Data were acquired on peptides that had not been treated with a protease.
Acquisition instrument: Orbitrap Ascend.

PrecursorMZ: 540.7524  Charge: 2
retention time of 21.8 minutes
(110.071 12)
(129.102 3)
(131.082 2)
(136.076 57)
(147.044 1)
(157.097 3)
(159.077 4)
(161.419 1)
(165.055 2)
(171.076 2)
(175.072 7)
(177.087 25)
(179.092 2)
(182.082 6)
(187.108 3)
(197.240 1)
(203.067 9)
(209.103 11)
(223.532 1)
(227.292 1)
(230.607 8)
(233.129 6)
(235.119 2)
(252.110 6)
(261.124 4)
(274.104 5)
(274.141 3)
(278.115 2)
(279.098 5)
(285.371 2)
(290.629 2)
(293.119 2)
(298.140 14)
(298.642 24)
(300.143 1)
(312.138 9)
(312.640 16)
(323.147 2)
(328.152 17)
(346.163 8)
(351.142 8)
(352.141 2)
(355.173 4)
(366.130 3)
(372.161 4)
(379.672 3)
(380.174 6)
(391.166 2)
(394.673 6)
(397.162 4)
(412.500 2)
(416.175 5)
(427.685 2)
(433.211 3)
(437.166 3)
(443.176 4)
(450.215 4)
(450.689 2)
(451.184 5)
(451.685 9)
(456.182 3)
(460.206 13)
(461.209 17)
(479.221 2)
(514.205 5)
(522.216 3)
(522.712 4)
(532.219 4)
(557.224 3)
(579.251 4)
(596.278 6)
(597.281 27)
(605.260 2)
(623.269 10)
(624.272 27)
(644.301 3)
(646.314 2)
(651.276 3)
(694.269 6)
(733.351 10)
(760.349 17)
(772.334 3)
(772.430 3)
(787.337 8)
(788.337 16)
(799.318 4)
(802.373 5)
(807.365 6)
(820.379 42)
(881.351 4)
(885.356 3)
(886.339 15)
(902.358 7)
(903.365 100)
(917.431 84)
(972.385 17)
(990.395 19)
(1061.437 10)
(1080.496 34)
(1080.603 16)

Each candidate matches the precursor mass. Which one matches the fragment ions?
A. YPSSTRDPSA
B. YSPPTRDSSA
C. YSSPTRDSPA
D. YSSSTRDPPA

The peptide is YPSSTRDPSA (A).

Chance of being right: 0.99
Fragment annotation: 136.076: imm Y, 159.077: y2-H2O, 177.087: y2, 233.129: a2, 261.124: b2, 274.141: y3, 450.215: y9-H2O(2+), 644.301: int PSSTRD, 646.314: y6, 733.351: y7, 802.373: y8-H2O, 807.365: b7, 820.379: y8, 917.431: y9, 1080.496: prec